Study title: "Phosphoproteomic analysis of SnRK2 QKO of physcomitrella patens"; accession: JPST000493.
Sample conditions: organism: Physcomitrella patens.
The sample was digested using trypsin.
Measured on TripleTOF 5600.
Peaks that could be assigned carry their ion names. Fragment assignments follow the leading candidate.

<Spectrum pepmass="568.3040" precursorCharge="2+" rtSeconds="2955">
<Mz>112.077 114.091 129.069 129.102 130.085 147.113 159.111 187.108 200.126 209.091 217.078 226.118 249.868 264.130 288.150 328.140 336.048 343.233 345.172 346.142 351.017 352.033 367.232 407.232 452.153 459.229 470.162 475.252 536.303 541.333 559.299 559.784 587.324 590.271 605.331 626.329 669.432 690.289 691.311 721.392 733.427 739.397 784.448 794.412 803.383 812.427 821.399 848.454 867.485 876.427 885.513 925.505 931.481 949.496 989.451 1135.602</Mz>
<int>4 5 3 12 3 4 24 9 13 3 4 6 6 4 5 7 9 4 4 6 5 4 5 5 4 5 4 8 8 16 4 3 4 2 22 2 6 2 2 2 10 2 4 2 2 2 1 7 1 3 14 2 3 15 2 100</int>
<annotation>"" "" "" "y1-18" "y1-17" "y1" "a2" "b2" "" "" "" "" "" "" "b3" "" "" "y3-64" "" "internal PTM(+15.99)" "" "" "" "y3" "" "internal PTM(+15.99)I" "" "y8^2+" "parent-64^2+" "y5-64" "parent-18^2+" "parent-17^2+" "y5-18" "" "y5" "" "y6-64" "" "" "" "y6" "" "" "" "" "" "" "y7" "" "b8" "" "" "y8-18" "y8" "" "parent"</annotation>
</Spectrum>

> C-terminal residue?
K (lysine).

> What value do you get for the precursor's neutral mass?
Evaluating 2 × (m/z − 1.00728) gives 1134.593 Da.

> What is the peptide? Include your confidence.
SVTDKPTM(+15.99)IK 0.99

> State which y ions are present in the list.
y1, y3, y5, y6, y7 and y8.

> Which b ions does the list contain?
b2, b3 and b8.

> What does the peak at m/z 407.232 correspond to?
m/z 407.232 represents y3, namely the last 3 residues (MIK), charge 1+.

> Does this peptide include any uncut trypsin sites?
No, none.